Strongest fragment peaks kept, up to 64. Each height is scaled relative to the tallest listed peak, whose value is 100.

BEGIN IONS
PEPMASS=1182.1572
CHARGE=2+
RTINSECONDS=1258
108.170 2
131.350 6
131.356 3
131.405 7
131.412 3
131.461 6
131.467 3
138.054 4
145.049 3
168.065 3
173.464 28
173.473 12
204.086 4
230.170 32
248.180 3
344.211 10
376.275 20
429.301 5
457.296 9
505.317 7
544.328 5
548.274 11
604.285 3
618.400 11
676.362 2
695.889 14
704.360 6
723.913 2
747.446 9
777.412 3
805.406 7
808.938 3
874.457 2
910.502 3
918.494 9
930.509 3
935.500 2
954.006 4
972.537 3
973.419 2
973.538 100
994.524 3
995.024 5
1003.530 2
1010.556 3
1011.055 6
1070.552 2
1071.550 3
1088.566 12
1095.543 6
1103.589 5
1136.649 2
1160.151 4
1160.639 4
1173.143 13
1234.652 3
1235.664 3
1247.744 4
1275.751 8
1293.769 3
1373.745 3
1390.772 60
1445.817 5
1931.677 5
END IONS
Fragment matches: 230.17 -> tag ion | 344.21 -> b1 | 376.28 -> y1 | 429.30 -> a2 | 457.30 -> b2 | 505.32 -> y2 | 544.33 -> b3 | 618.40 -> y3 | 676.36 -> a4 | 695.89 -> b8^2+ | 704.36 -> b4 | 747.45 -> y4 | 777.41 -> a5 | 805.41 -> b5 | 808.94 -> b10^2+ | 910.50 -> y11^2+ | 918.49 -> b6 | 954.01 -> y12^2+ | 973.54 -> y6 | 994.52 -> b13^2+ | 995.02 -> b13^2+ iso1 | 1010.56 -> y13^2+ | 1011.06 -> y13^2+ iso1 | 1070.55 -> y7-18 | 1071.55 -> y7-18 iso1 | 1088.57 -> y7 | 1173.14 -> precursor-18^2+ | 1247.74 -> a7 | 1275.75 -> b7 | 1373.75 -> b8-17 | 1390.77 -> b8 | 1445.82 -> y8
Interpretation: [TMT6plex]-NLSC[Carbamidomethyl]TIK[TMT6plex]DPEELEK[TMT6plex]
Posterior probability: 99%
Chemical formula: C94[13C]12H178N21[15N]3O33S | Monoisotopic mass: 2362.3022 Da | Bonds covered: 12 of 13 | Protein: Xaa-Pro aminopeptidase (CTHT_0021370, G0S3I4) | Position in protein: 448-461 | Species: Chaetomium thermophilum | Order taken from the database: P9-E10

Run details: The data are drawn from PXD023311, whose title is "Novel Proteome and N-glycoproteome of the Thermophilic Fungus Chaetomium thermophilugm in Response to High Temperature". The analysed material came from Thermochaetoides thermophila. Recorded for this sample: strain: CGMCC 3.17990; material: mycelium; medium: CCM medium; time: 3 days growth; temperature: 30, 50 and 55 °C mixed in one TMT set; fraction: 13. Proteolysis: trypsin. The mass spectrometer used was Q Exactive Plus, with HCD as the fragmentation method.